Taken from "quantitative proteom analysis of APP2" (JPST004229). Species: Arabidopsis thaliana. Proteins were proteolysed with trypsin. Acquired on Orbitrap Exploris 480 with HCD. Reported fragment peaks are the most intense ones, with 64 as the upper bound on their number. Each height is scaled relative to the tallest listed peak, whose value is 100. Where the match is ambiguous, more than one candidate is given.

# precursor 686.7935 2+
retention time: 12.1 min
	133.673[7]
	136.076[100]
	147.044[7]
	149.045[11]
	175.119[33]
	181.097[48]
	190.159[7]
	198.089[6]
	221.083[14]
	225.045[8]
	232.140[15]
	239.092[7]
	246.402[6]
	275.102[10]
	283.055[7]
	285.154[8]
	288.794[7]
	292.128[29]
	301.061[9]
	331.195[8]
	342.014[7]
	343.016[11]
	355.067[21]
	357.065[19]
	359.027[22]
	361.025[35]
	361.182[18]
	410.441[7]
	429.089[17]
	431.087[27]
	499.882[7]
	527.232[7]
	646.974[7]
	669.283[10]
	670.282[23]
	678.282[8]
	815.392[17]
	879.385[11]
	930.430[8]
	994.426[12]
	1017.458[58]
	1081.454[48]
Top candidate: YQSDSNENM[Oxidation]IR
Estimated probability: 90%
Formula: C54H85N17O23S
Precursor mass error: -0.0 ppm
Bonds covered: 4 of 10
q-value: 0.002
Neutral mass: 1371.572 Da
Identified fragments: 136.076 [imm Y] | 1017.458 [y9-CH4SO] | 1081.454 [y9] | 175.119 [y1] | 292.128 [b2] | 994.426 [y8] | 879.385 [y7] | 275.102 [b2-NH3] | 930.430 [y8-CH4SO] | 678.282 [p-NH3²⁺]